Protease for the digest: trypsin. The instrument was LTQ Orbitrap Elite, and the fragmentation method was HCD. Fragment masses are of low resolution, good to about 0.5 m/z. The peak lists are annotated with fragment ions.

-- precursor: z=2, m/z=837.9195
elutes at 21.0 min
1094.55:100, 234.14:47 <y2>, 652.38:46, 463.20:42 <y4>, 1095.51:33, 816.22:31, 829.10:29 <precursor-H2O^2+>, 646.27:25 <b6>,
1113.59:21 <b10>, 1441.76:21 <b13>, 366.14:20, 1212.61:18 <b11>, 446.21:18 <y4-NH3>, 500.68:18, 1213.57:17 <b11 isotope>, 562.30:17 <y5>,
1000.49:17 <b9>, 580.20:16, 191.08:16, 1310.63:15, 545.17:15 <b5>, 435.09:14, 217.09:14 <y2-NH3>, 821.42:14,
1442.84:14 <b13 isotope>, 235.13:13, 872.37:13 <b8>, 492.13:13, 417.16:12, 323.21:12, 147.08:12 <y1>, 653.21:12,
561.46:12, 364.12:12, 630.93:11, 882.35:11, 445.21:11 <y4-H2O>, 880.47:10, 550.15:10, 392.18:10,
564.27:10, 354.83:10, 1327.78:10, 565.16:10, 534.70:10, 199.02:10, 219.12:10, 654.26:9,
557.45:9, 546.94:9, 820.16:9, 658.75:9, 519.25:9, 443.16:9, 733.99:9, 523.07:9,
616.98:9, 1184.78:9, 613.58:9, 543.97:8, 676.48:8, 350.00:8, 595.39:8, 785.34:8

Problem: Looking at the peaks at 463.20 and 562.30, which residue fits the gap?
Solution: They sit 99.10 apart, and that matches valine (V) (residue mass 99.07).

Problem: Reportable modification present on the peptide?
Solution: None.

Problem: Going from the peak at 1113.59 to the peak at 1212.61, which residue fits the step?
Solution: A difference of 99.02 is observed; it matches valine (V), residue mass 99.07.

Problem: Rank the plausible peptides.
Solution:
#1 TRGTETPEQLVNDSK, probability 99%

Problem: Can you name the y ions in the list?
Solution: y1, y2, y4 and y5.

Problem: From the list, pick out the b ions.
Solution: b5, b6, b8, b9, b10, b11 and b13.